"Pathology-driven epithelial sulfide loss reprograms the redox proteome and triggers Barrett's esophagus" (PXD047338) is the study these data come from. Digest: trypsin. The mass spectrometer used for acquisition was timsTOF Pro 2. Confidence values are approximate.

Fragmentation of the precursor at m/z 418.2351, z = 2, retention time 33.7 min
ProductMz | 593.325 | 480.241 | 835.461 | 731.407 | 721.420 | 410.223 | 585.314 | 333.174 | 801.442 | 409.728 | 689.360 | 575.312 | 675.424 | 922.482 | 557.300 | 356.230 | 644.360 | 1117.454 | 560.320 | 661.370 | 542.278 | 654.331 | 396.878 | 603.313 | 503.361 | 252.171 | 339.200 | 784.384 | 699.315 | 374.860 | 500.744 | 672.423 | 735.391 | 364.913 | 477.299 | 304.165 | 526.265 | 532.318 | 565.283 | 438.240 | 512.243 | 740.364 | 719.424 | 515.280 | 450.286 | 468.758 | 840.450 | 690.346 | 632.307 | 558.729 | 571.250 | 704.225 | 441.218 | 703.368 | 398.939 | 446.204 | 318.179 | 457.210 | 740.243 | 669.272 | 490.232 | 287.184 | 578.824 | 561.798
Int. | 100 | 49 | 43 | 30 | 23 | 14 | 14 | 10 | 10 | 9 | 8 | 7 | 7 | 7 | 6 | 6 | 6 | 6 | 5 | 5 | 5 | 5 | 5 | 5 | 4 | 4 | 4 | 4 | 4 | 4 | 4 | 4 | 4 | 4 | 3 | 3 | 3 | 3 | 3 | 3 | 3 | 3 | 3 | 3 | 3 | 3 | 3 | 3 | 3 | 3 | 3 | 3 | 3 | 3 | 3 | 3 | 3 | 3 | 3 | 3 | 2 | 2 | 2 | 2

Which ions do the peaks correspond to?
m/z 333.174: y3
m/z 480.241: y4
m/z 593.325: y5
m/z 721.420: y6
m/z 356.230: b3
m/z 560.320: b5
m/z 689.360: b6
m/z 575.312: y5-H2O
m/z 339.200: b3-NH3
m/z 532.318: a5
m/z 409.728: p-NH3²⁺
m/z 835.461: p
m/z 318.179: LFG internal

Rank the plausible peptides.
NKLFGEK
Match confidence: 99%

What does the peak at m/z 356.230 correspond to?
m/z 356.230 is assigned as b3, that is, the first 3 residues (NKL), charge 1+.

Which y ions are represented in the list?
y3, y4, y5 and y6.

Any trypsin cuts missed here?
It contains 1, located after K2.

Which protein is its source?
Serpin B3 (SERPINB3, P29508), residues 105 to 111 (other genes whose proteins hold it: 2).